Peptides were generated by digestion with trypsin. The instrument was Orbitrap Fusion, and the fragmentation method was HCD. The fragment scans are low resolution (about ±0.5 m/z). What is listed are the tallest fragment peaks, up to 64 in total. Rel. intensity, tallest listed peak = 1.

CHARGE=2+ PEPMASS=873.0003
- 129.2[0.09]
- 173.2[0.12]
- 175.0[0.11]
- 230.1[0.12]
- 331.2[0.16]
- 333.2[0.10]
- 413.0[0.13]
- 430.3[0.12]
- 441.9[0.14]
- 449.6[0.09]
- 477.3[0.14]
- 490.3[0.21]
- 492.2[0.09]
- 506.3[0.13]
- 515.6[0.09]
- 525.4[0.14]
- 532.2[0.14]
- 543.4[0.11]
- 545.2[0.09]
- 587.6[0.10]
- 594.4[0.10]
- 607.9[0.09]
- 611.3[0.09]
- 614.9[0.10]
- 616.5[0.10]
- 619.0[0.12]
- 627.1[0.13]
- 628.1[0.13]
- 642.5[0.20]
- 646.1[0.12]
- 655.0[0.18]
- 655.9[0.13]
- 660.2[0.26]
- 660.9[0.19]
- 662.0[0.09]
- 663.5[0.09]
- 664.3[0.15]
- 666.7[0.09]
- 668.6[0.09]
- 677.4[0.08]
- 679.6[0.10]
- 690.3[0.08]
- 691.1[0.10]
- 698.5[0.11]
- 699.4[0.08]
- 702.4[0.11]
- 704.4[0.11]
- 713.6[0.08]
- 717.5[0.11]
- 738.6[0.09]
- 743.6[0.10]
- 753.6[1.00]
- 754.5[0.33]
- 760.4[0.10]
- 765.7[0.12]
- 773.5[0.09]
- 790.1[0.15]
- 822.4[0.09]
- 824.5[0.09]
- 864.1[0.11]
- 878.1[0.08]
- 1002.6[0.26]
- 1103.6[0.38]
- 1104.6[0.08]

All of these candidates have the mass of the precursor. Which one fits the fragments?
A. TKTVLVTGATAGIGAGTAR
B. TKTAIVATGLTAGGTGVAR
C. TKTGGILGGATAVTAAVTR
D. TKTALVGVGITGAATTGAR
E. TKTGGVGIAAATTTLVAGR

A
In terms of matched b and y ions, the counts are 14 for A, 5 for B, 8 for C, 6 for D and 8 for E.

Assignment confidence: 99%
Interpreted peaks: 175.0 = y1, 230.1 = b2, 331.2 = b3, 430.3 = b4, 525.4 = b5-18, 532.2 = y6, 543.4 = b5, 642.5 = b6, 702.4 = y8, 743.6 = b7, 773.5 = y9, 864.1 = precursor-18^2, 1002.6 = y12, 1103.6 = y13, 1104.6 = y13+i